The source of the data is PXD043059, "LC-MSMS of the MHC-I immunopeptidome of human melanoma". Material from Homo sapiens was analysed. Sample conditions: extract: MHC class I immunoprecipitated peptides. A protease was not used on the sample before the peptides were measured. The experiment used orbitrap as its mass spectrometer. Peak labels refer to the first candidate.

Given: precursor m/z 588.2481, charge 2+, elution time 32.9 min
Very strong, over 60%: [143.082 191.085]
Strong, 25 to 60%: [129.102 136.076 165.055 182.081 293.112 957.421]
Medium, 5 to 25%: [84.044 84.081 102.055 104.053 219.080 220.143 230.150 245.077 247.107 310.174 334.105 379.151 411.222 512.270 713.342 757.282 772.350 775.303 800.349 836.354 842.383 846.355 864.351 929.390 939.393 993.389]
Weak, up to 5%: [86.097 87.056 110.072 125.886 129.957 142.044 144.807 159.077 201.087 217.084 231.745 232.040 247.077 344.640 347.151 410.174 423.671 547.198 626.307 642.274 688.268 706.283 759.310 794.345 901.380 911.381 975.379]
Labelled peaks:
84.044 imm(E-H2O)
84.081 imm(K-NH3)
87.056 imm(N)
102.055 imm(E)
104.053 imm(M)
136.076 imm(Y)
182.081 y1+
191.085 a2+
219.080 b2+
230.150 int(TK)
245.077 int(DE)
310.174 y2+
334.105 b3+
411.222 y3+
512.270 y4+
626.307 y5+
713.342 y6+
842.383 y7+
939.393 y8-H2O+
957.421 y8+
Peptide candidates: {"SMDESNTTKY": "99%"}
Modifications: none
Theoretical neutral mass: 1174.4812 Da
Bonds covered: 8 of 9
Source protein: Kinesin-like protein KIF13A (KIF13A, Q9H1H9)
Protein's organism: Homo sapiens
Order not shown by the fragments: S1-M2